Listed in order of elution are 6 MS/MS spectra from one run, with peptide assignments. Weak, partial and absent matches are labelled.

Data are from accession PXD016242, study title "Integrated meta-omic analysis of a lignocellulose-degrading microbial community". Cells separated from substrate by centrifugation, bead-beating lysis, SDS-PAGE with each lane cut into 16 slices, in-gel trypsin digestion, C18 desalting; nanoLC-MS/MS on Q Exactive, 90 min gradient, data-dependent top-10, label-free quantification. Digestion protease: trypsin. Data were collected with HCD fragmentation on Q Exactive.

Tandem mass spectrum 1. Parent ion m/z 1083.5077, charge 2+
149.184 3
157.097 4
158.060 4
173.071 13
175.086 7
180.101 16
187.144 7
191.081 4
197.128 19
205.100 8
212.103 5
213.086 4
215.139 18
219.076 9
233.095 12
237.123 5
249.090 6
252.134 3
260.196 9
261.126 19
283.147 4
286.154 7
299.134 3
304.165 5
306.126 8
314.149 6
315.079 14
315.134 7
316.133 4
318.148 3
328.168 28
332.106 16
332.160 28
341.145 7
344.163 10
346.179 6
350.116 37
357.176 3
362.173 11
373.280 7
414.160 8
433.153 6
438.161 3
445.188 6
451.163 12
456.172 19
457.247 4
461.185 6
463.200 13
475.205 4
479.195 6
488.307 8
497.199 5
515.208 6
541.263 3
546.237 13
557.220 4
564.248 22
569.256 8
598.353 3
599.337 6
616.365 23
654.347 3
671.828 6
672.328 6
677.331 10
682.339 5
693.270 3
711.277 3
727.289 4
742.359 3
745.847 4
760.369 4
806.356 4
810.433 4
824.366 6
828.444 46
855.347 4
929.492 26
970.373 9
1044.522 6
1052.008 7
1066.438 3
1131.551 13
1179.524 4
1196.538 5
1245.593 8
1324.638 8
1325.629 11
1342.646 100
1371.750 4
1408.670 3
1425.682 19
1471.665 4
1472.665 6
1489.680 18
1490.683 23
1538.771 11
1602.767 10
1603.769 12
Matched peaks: {"187.144": "a2", "197.128": "b2-H2O", "205.100": "internal TM-CO", "212.103": "internal PN", "213.086": "internal PD", "215.139": "b2", "233.095": "internal TM", "260.196": "y2", "261.126": "internal IM[Oxidation]", "299.134": "internal PNS", "304.165": "internal W[Dioxidation]I-CO", "328.168": "b3-H2O", "332.160": "internal W[Dioxidation]I", "341.145": "internal PDQ", "346.179": "b3", "350.116": "internal MW[Dioxidation]", "357.176": "internal QDL", "373.280": "y3", "414.160": "internal PNSD", "433.153": "internal TMW[Dioxidation]-H2O", "451.163": "internal TMW[Dioxidation]", "456.172": "internal PDQD", "463.200": "internal MW[Dioxidation]I", "479.195": "internal W[Dioxidation]IM[Oxidation]", "488.307": "y4", "515.208": "internal PNSDT", "546.237": "b4-H2O", "564.248": "b4", "569.256": "internal PDQDL", "598.353": "y5-H2O", "599.337": "y5-NH3", "616.365": "y5", "671.828": "y12²⁺", "672.328": "y12²⁺ M+1", "677.331": "b5", "682.339": "internal PDQDLL", "760.369": "b6-CH4SO", "806.356": "b6-H2O", "810.433": "y7-H2O", "824.366": "b6", "828.444": "y7", "929.492": "y8", "1044.522": "y9", "1131.551": "y10", "1245.593": "y11", "1324.638": "y12-H2O", "1325.629": "y12-NH3", "1342.646": "y12", "1425.682": "y13-CH4SO", "1471.665": "y13-H2O", "1472.665": "y13-NH3", "1489.680": "y13", "1490.683": "y13 M+1", "1538.771": "y14-CH4SO", "1602.767": "y14", "1603.769": "y14 M+1"}
Suggested sequence: LTMW[Dioxidation]IM[Oxidation]PNSDTPDQDLLK
How sure: 0.90
Lower-ranked matches: nothing close
Precursor error: -0.6 ppm
Matched intensity: 74%
Cleavages seen: 14 of 17

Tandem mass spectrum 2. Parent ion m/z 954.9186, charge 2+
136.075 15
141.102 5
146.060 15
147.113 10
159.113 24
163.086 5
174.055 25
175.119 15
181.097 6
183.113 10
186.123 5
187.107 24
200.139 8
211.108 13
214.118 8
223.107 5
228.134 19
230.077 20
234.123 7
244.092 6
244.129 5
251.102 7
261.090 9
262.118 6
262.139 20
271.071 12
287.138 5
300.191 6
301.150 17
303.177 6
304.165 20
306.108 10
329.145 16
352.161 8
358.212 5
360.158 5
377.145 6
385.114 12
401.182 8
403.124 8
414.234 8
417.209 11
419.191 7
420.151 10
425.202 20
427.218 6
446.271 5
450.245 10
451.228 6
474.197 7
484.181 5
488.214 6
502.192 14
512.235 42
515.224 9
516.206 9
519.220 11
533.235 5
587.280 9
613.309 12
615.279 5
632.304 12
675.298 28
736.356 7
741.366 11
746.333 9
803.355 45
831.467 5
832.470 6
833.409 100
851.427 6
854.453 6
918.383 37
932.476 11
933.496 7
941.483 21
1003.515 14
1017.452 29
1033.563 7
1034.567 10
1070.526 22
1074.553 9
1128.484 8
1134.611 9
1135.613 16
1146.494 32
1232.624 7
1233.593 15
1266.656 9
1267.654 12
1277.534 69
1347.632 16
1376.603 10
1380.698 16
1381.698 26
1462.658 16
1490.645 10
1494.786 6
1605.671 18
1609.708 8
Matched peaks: {"136.075": "imm Y", "147.113": "y1", "244.092": "internal DGA", "244.129": "y2-H2O", "262.139": "y2", "304.165": "b2", "329.145": "internal DNV", "360.158": "internal VME", "401.182": "b3-H2O", "419.191": "b3", "420.151": "internal W[Trp->Kynurenin]DN", "425.202": "y3", "512.235": "y4", "515.224": "b4-H2O", "516.206": "b4-NH3", "519.220": "internal W[Trp->Kynurenin]DNV", "533.235": "b4", "615.279": "b5-NH3", "632.304": "b5", "675.298": "y5", "746.333": "y6", "803.355": "y7", "918.383": "y8", "1017.452": "y9", "1128.484": "y10-H2O", "1146.494": "y10", "1277.534": "y11", "1376.603": "y12", "1490.645": "y13", "1605.671": "y14"}
Suggested sequence: IW[Trp->Kynurenin]DNVMEVDGAYSYDK
How sure: 0.90
Lower-ranked matches: nothing close
Precursor error: -1.1 ppm
Matched intensity: 39%
Cleavages seen: 14 of 15

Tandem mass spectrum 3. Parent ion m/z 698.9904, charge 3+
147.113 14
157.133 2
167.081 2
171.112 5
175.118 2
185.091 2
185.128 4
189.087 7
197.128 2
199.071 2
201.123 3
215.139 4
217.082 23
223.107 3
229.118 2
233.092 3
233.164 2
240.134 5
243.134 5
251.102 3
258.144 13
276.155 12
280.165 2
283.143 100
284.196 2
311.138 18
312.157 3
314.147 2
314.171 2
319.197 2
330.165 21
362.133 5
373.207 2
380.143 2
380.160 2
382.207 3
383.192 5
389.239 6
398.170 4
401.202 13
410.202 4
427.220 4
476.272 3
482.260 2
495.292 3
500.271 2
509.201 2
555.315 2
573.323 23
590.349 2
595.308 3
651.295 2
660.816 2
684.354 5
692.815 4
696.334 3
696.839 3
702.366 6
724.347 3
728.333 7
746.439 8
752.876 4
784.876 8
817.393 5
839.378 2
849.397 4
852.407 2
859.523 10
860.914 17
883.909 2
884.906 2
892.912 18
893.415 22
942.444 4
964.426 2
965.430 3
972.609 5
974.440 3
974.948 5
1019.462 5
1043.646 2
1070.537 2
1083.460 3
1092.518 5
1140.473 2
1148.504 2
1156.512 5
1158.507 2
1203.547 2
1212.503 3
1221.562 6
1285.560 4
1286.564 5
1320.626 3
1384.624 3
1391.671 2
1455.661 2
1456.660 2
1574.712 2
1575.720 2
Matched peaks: {"147.113": "y1", "157.133": "internal LA-CO", "167.081": "internal PS-H2O", "171.112": "internal AV", "185.091": "internal PS", "185.128": "internal LA", "189.087": "internal SE-CO", "199.071": "internal SE-H2O", "201.123": "internal SL", "215.139": "internal EL-CO", "217.082": "internal SE", "223.107": "internal YS-CO", "229.118": "internal VE", "233.092": "internal YS-H2O", "243.134": "internal EL", "251.102": "internal YS", "258.144": "y2-H2O", "276.155": "y2", "283.143": "a2", "284.196": "internal LAV", "311.138": "b2", "312.157": "internal SEL-H2O", "314.171": "internal ELA", "330.165": "internal SEL", "362.133": "internal YSE-H2O", "380.143": "internal YSE", "380.160": "b3-H2O", "389.239": "y3", "398.170": "b3", "401.202": "internal SELA", "427.220": "internal EPSL", "476.272": "y4", "509.201": "b4-H2O", "555.315": "y5-H2O", "573.323": "y5", "660.816": "y12-CH4SO²⁺", "684.354": "y6-H2O", "692.815": "y12²⁺", "696.334": "y13-CH4SO²⁺", "696.839": "y13-CH4SO²⁺ M+1", "702.366": "y6", "728.333": "y13²⁺", "752.876": "y14-CH4SO²⁺", "784.876": "y14²⁺", "839.378": "y7", "849.397": "y15²⁺", "860.914": "y16-CH4SO²⁺", "883.909": "y16-H2O²⁺", "892.912": "y16²⁺", "893.415": "y16²⁺ M+1", "942.444": "y17-CH4SO²⁺", "974.440": "y17²⁺", "974.948": "y17²⁺ M+1", "1092.518": "y10-CH4SO", "1156.512": "y10", "1221.562": "y11-CH4SO", "1285.560": "y11", "1286.564": "y11 M+1", "1320.626": "y12-CH4SO", "1384.624": "y12", "1391.671": "y13-CH4SO", "1455.661": "y13", "1456.660": "y13 M+1"}
Suggested sequence: FYSELAVEGLM[Oxidation]DEPSLEK with a sodium ion in place of a proton (+21.982 Da); the site is not settled
How sure: 0.90
Lower-ranked matches: nothing close

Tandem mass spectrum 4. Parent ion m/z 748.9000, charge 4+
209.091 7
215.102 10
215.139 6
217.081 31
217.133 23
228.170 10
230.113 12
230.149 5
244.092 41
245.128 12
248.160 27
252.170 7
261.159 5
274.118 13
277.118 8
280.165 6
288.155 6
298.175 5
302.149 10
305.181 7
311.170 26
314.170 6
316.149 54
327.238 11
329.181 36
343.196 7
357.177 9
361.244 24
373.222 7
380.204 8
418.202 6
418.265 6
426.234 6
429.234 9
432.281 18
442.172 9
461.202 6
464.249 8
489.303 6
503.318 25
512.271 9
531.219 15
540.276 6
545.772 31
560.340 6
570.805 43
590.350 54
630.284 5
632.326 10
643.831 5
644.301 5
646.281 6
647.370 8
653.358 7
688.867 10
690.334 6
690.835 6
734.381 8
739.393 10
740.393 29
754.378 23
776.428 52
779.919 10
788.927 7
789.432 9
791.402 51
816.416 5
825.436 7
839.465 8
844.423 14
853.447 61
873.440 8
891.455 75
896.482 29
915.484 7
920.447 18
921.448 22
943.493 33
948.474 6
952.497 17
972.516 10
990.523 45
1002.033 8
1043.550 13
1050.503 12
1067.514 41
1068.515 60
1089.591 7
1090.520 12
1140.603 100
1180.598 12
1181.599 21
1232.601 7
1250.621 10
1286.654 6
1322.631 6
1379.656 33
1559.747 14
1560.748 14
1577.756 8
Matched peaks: {"230.113": "internal SAA", "230.149": "y2-H2O", "248.160": "y2", "280.165": "internal PTV-H2O", "298.175": "internal PTV", "314.170": "internal VVD", "327.238": "b3", "343.196": "internal SAAL", "361.244": "y3", "373.222": "internal KPF", "380.204": "y7-NH3²⁺", "432.281": "y4", "461.202": "internal PFTD", "503.318": "y5", "512.271": "internal PTVVD", "590.350": "y6", "632.326": "b11²⁺", "646.281": "internal PFTDAN", "688.867": "b12²⁺", "734.381": "internal PH[Carbamidomethyl]ITVE", "739.393": "b13²⁺", "776.428": "y7", "779.919": "b14-H2O²⁺", "788.927": "b14²⁺", "789.432": "b14²⁺ M+1", "853.447": "b15²⁺", "873.440": "y8-H2O", "891.455": "y8", "943.493": "b17-H2O²⁺", "952.497": "b17²⁺", "972.516": "b9", "990.523": "y9", "1002.033": "b18²⁺", "1089.591": "y10"}
Suggested sequence: VVKPFTDANPH[Carbamidomethyl]ITVEPTVVDWSAALTK
How sure: 0.35
Lower-ranked matches: VVKPFTD[Carbamidomethyl]ANPHITVEPTVVDWSAALTK, 0.20; VVK[Carbamidomethyl]PFTDANPHITVEPTVVDWSAALTK, 0.10
Too few site-determining ions to place the modification firmly.

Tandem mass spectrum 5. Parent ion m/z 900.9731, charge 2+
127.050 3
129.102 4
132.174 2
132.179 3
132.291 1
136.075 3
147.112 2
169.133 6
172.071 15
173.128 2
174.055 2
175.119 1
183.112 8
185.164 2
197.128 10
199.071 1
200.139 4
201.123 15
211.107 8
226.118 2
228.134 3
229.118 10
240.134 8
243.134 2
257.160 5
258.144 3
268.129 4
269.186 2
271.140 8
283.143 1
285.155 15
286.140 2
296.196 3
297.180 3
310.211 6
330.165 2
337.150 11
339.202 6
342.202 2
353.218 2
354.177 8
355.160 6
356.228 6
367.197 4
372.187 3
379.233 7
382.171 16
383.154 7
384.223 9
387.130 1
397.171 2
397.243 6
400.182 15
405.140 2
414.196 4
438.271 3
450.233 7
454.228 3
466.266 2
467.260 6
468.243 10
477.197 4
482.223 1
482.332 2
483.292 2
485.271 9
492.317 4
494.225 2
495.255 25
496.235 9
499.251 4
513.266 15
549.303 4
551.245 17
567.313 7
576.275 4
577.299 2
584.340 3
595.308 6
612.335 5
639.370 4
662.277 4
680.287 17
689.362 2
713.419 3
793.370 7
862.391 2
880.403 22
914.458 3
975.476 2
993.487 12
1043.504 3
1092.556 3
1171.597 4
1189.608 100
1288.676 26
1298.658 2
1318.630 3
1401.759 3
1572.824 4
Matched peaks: {"129.102": "y1-H2O", "147.112": "y1", "169.133": "internal VP-CO", "172.071": "internal GN", "197.128": "internal VP", "200.139": "internal NI-CO", "201.123": "a2", "211.107": "b2-H2O", "228.134": "internal NI", "229.118": "b2", "243.134": "internal IE", "258.144": "a3", "268.129": "b3-H2O", "271.140": "internal VGN", "285.155": "internal GNI", "286.140": "b3", "296.196": "internal VPV", "310.211": "internal IVP", "330.165": "internal SIE", "372.187": "a4", "382.171": "b4-H2O", "383.154": "b4-NH3", "384.223": "internal VGNI", "387.130": "internal EGW[Dioxidation]-H2O", "397.243": "internal PVIS", "400.182": "b4", "405.140": "internal EGW[Dioxidation]", "477.197": "y3-NH3", "485.271": "a5", "494.225": "y3", "495.255": "b5-H2O", "496.235": "b5-NH3", "513.266": "b5", "551.245": "y4", "584.340": "a6", "595.308": "y10²⁺", "612.335": "b6", "639.370": "internal PVISIE", "662.277": "y5-H2O", "680.287": "y5", "793.370": "y6", "862.391": "y7-H2O", "880.403": "y7", "975.476": "y8-H2O", "993.487": "y8", "1092.556": "y9", "1171.597": "y10-H2O", "1189.608": "y10", "1288.676": "y11", "1401.759": "y12", "1572.824": "y14"}
Suggested sequence: EVGNIVPVISIEGW[Dioxidation]EK
How sure: 0.90
Lower-ranked matches: nothing close
Precursor error: +0.6 ppm
Matched intensity: 72%
Cleavages seen: 13 of 15

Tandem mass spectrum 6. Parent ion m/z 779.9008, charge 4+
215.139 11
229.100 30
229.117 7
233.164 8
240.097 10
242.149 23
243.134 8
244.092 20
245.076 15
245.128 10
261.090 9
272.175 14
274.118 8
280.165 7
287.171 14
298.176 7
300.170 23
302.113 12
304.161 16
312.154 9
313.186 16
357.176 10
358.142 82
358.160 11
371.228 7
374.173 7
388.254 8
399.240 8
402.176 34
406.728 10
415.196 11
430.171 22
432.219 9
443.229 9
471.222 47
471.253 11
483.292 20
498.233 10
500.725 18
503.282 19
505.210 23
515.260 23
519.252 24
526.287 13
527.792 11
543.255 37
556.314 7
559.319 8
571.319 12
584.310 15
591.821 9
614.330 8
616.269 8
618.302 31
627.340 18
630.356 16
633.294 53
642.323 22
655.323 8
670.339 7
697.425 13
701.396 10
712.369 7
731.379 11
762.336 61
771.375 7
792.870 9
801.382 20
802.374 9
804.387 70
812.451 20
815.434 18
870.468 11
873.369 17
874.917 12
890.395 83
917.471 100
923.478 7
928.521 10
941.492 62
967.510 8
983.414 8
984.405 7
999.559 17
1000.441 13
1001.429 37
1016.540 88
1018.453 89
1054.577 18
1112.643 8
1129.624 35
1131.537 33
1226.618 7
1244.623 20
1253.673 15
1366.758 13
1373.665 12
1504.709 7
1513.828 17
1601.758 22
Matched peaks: {"215.139": "internal TL", "229.100": "internal PM", "229.117": "internal LD", "242.149": "b5²⁺", "243.134": "internal EL", "244.092": "internal EN", "245.076": "internal DE", "245.128": "internal FP", "261.090": "internal ME", "280.165": "internal PVT-H2O", "287.171": "b3", "298.176": "internal PVT", "304.161": "y2", "313.186": "internal LQA", "358.142": "internal PME", "358.160": "internal LDE", "374.173": "internal MEL", "406.728": "b8²⁺", "415.196": "y3-NH3", "432.219": "y3", "471.253": "b9²⁺", "483.292": "b5", "500.725": "y8-H2O²⁺", "505.210": "internal FPME", "519.252": "y4", "526.287": "internal PVTLD", "527.792": "b10²⁺", "584.310": "internal PMELI", "591.821": "b11²⁺", "616.269": "y5-NH3", "627.340": "b12²⁺", "633.294": "y5", "697.425": "b7", "712.369": "internal PMELIQ", "762.336": "y6", "792.870": "y13-NH3²⁺", "801.382": "y13²⁺", "812.451": "b8", "873.369": "y7-NH3", "874.917": "y14²⁺", "890.395": "y7", "923.478": "b9-H2O", "941.492": "b9", "1000.441": "y8-H2O", "1001.429": "y8-NH3", "1018.453": "y8", "1054.577": "b10", "1131.537": "y9", "1226.618": "y10-H2O", "1244.623": "y10", "1253.673": "b12", "1366.758": "b13", "1373.665": "y11", "1504.709": "y12", "1513.828": "b14", "1601.758": "y13"}
Suggested sequence: TGKPVTLDELQAIFPMELIQQENSQER isolated at M+2
How sure: 0.99
Lower-ranked matches: nothing close
Matched intensity: 58%
Cleavages seen: 21 of 26